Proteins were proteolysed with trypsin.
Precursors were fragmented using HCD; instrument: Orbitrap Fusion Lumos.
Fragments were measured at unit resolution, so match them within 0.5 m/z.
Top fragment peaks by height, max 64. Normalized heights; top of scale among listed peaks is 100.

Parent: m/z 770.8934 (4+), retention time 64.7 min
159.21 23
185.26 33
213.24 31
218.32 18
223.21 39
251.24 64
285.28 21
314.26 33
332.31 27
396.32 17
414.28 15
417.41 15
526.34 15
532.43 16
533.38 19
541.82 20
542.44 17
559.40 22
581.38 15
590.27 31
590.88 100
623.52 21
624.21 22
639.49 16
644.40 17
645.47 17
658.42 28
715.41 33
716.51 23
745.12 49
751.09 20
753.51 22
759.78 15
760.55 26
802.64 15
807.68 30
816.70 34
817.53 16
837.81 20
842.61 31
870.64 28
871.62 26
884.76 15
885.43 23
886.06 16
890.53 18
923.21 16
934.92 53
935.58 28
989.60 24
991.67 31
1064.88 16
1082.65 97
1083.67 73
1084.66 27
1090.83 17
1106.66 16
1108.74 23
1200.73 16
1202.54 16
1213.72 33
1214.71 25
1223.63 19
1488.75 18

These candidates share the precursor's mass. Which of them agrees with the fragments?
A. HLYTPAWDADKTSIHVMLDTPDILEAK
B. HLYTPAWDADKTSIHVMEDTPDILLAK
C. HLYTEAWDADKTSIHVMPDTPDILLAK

HLYTEAWDADKTSIHVMPDTPDILLAK, choice C.

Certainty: confident, 99%
Explained peaks:
y10	1082.65
y10 M+1	1083.67
b2	251.24
b16++	934.92
a2	223.21
b14++	816.70
y3-NH3	314.26
y11	1213.72
b6	715.41
b15+++	590.27
y8	870.64
y11 M+1	1214.71
imm. W	159.21
b16+++	623.52
b13-H2O++	751.09
y10++	541.82
y2	218.32
b3-H2O	396.32
b5	644.40
y20++	1090.83
b10	1202.54
b13++	759.78
b3	414.28